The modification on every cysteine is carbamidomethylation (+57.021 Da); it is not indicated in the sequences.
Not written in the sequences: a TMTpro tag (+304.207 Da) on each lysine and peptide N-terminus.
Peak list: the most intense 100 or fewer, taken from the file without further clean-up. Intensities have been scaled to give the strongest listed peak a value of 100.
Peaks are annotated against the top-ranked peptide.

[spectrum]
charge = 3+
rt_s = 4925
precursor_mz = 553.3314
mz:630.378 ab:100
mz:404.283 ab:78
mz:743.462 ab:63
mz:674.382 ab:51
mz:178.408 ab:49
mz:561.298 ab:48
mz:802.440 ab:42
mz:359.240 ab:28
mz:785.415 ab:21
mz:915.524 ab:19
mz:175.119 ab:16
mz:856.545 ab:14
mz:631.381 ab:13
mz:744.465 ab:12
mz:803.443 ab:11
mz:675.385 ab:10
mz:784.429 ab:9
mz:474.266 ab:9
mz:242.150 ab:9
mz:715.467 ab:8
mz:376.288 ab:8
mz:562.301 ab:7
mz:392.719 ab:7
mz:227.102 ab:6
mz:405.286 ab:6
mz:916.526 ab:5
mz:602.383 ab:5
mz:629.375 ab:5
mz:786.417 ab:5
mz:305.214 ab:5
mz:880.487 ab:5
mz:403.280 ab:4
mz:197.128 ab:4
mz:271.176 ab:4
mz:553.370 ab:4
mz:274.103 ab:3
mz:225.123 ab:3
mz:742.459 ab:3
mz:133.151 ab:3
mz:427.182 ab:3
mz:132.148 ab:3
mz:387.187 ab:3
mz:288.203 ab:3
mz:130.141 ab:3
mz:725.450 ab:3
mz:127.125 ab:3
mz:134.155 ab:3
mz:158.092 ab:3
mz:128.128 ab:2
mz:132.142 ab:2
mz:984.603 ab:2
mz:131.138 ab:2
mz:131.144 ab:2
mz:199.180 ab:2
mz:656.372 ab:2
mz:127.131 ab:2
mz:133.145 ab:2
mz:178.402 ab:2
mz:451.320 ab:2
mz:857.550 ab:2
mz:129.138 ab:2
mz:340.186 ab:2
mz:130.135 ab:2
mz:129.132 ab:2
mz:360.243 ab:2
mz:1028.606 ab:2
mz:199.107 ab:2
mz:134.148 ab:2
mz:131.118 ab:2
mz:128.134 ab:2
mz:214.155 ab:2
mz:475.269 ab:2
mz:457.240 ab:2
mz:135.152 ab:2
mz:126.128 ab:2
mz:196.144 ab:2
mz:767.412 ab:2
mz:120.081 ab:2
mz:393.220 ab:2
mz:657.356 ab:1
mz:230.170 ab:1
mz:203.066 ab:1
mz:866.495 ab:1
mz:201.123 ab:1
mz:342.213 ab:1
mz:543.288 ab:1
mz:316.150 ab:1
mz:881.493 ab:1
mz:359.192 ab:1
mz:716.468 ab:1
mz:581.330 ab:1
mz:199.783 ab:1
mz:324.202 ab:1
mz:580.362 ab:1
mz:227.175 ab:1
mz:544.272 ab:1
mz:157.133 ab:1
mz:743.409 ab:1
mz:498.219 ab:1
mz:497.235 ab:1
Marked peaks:
175.119 y1
288.203 y2
359.240 y3
474.266 y4
561.298 y5
674.382 y6
802.440 y7
915.524 y8
1028.606 y9
404.283 b1
630.378 b3
743.462 b4
856.545 b5
984.603 b6
158.092 y1-17
271.176 y2-17
342.213 y3-17
457.240 y4-17
543.288 y5-18
544.272 y5-17
656.372 y6-18
657.356 y6-17
784.429 y7-18
785.415 y7-17
392.719 y7-18^2+
725.450 b4-18
376.288 a1
602.383 a3
715.467 a4
199.107 PE-28 internal
199.180 IL-28 internal
201.123 LS internal
203.066 SD internal
214.155 LQ-28 internal
227.102 PE internal
227.175 IL internal
242.150 LQ internal
274.103 SDA internal
316.150 LSD internal
340.186 PEI internal
387.187 LSDA internal
581.330 PEILQ internal
305.214 tag ion
126.128 reporter
127.125 reporter
127.131 reporter
128.128 reporter
128.134 reporter
129.132 reporter
129.138 reporter
130.135 reporter
130.141 reporter
131.138 reporter
131.144 reporter
132.142 reporter
132.148 reporter
133.145 reporter
133.151 reporter
134.148 reporter
134.155 reporter
135.152 reporter
360.243 y3 M+1
393.220 y7-18^2+ M+1
405.286 b1 M+1
475.269 y4 M+1
562.301 y5 M+1
631.381 b3 M+1
675.385 y6 M+1
716.468 a4 M+1
744.465 b4 M+1
786.417 y7-17 M+1
803.443 y7 M+1
857.550 b5 M+1
916.526 y8 M+1
Candidate sequences: {"VPEILQLSDALR": "99%"}
Mods: only the fixed ones
Formula: C68[13C]7H129N17[15N]2O22
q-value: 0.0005
From protein: Cysteine--tRNA ligase, cytoplasmic (CARS1, P49589)
Taxon: Homo sapiens
Observed mass: 1656.972 Da

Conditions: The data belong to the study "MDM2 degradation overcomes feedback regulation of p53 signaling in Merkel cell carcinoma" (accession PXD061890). The specimen is from Homo sapiens. Digestion protease: trypsin. Fragmentation was carried out by HCD, with Orbitrap Fusion Lumos as the instrument.